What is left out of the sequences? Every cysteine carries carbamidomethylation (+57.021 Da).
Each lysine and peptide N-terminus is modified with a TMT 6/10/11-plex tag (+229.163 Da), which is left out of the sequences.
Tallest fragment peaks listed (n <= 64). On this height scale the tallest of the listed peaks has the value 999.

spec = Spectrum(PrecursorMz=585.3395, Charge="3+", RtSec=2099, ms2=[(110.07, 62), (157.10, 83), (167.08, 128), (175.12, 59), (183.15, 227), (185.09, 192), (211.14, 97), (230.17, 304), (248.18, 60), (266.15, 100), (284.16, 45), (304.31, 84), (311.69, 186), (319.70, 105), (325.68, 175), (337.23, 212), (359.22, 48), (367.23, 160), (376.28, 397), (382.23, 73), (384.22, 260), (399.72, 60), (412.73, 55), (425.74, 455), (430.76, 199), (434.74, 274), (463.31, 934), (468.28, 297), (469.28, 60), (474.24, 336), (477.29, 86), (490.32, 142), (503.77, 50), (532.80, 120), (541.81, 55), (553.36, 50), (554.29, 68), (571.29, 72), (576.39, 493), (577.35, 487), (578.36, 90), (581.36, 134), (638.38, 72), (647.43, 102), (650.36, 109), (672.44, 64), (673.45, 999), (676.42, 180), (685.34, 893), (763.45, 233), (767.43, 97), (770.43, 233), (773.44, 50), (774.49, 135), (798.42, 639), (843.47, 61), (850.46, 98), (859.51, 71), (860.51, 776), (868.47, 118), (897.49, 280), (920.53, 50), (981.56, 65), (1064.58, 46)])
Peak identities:
mz,ion
110.07,Imm-H
230.17,tag ion
325.68,b3^2
367.23,b1
376.28,y1
382.23,b4^2
463.31,y2
503.77,b7^2
554.29,b8^2
576.39,y3
647.43,y4
650.36,b3
763.45,b4
920.53,y7
Best candidate: HPWIAGDTALSK
Confidence: 99%
Modifications: only the fixed ones; Formula: C75[13C]8H130N18[15N]2O21; Intensity explained: 25%; Bond coverage: 9 of 11; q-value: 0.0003
Probable co-eluting peptide: THLGETLTPLSK/3 at m/z 585.69, with b2 468.28, b3 581.36, b4 638.38, y4 673.45, b5 767.43, y5 774.49, b6 868.47, b7 981.56

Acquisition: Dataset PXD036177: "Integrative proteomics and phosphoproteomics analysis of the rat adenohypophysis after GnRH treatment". Sample: Rattus norvegicus. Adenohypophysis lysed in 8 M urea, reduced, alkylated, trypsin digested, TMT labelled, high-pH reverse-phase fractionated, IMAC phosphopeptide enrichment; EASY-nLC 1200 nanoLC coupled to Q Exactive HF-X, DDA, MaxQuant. Sample conditions: material: adenohypophysis; multiplexed conditions: negative control and GnRH (gonadorelin) treated. Enzyme used for proteolysis: trypsin. Fragmentation mode: HCD.